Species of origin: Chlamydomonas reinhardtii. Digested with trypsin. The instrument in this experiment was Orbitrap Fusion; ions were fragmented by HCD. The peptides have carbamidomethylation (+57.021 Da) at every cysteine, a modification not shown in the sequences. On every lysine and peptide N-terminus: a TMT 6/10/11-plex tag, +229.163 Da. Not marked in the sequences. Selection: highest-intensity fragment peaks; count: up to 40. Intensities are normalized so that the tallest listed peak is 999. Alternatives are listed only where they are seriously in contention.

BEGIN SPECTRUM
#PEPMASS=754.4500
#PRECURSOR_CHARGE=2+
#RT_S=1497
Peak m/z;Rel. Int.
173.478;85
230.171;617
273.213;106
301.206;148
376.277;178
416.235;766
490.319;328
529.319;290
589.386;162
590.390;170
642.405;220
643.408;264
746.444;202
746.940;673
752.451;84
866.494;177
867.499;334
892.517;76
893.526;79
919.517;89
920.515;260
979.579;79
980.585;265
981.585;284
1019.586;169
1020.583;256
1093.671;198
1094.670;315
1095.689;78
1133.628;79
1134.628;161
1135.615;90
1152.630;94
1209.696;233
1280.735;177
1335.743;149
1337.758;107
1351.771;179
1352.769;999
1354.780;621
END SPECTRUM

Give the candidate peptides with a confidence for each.
ADIINYVNK, 99%

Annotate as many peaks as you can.
230.171,intact tag
273.213,a1+
301.206,b1+
376.277,y1+
416.235,b2+
490.319,y2+
529.319,b3+
589.386,y3+
642.405,b4+
752.451,y4+
866.494,y5+
919.517,b6+
979.579,y6+

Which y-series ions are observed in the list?
y1, y2, y3, y4, y5 and y6.

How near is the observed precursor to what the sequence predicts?
The calculated m/z is 754.4479, so the error is +2.8 ppm.

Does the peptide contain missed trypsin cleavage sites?
Missed cleavages: none.

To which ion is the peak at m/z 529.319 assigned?
The peak at m/z 529.319 comes from b3+, that is, the first 3 residues (ADI), charge 1+.